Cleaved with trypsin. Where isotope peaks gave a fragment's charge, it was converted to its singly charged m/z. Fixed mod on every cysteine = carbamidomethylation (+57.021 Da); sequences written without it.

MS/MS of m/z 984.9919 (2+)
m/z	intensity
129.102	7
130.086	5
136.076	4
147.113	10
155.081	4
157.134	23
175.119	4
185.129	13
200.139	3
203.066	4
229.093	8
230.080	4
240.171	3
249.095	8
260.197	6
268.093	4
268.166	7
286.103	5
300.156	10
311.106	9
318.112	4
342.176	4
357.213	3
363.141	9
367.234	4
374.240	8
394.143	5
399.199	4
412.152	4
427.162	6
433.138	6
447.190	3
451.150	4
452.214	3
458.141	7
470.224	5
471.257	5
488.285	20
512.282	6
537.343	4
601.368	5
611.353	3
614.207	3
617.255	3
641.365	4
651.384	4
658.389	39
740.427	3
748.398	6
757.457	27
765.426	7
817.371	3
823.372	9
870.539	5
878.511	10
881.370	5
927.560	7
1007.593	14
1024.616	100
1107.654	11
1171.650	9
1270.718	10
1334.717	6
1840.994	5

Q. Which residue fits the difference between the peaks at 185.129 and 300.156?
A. Measured gap 115.027 versus residue mass 115.027: a match to aspartate (D).

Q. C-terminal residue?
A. K, lysine.

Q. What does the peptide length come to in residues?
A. 18 residues in total.

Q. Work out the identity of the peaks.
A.
- y1-H2O, 129.102
- y1-NH3, 130.086
- immonium Y, 136.076
- y1, 147.113
- int PG, 155.081
- a2, 157.134
- b2, 185.129
- int DS, 203.066
- int NN, 229.093
- y2, 260.197
- int PGI, 268.166
- b3, 300.156
- int M[Oxidation]Y, 311.106
- int LNN, 342.176
- y3-NH3, 357.213
- int PGIV, 367.234
- y3, 374.240
- int TM[Oxidation]Y-H2O, 394.143
- int GLNN, 399.199
- int TM[Oxidation]Y, 412.152
- int DSTM[Oxidation], 451.150
- int M[Oxidation]YM[Oxidation], 458.141
- b5-H2O, 470.224
- y4-NH3, 471.257
- y4, 488.285
- int PGIVGL, 537.343
- y5, 601.368
- b6-H2O, 617.255
- y6-NH3, 641.365
- y6, 658.389
- y7-NH3, 740.427
- y7, 757.457
- y8, 870.539
- b8-CH4SO, 881.370
- y9, 927.560
- y10-NH3, 1007.593
- y10, 1024.616
- y11-CH4SO, 1107.654
- y11, 1171.650
- y12-CH4SO, 1270.718
- y12, 1334.717

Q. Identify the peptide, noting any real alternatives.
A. AIDSTM[Oxidation]YM[Oxidation]PGIVGLNNIK
Assignment confidence: firm

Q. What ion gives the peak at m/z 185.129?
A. The peak at m/z 185.129 is the ion b2, which here means the first 2 residues (AI), charge 1+.

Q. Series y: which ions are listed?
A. y1, y2, y3, y4, y5, y6, y7, y8, y9, y10, y11 and y12.